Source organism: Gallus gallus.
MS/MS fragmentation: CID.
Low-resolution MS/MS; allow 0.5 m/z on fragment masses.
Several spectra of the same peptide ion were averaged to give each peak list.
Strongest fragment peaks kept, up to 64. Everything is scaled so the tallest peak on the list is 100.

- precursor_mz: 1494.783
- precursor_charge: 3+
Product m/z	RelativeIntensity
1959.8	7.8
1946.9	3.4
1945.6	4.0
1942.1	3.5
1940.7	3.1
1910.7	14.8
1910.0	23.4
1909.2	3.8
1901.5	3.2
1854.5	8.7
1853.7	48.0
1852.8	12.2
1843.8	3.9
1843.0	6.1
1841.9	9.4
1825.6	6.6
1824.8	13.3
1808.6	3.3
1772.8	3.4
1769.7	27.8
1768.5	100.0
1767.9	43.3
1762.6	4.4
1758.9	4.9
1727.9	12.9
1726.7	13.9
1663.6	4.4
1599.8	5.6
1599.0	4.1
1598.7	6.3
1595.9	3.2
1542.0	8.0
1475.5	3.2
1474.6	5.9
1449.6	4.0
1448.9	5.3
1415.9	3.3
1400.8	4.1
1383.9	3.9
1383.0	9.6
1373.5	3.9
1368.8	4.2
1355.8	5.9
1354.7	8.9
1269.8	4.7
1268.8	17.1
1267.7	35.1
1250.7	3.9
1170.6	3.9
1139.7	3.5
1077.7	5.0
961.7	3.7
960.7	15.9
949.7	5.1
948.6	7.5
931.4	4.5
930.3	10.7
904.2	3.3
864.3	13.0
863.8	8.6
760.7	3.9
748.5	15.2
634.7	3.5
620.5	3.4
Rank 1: HTVPMVLGLPLELSVC[+57.0215]GAALAQAAAAVDIQMSPPLPDNFRPSK, 0.90
Calculated monoisotopic mass: 4481.3273 Da; Bond coverage: 15 of 42
Marked peaks: 1767.9 = y_34^2; 1267.7 = y_11; 1910.0 = y_37^2; 1268.8 = y_11 iso1; 960.7 = y_8; 748.5 = y_6; 1726.7 = y_15; 1824.8 = y_35^2 or y_16-17; 1852.8 = y_36^2; 1841.9 = y_16; 1354.7 = y_12; 863.8 = y_15^2 or y_7; 1542.0 = y_30^2; 948.6 = b_9; 1598.7 = y_31^2; 1843.0 = y_16 iso1; 1355.8 = y_12 iso1; 1448.9 = y_28^2; 949.7 = b_9 iso1; 1077.7 = y_20^2; 1368.8 = y_27^2; 1400.8 = b_13; 1170.6 = y_10; 1250.7 = y_11-17; 961.7 = y_8 iso1; 1595.9 = y_14-18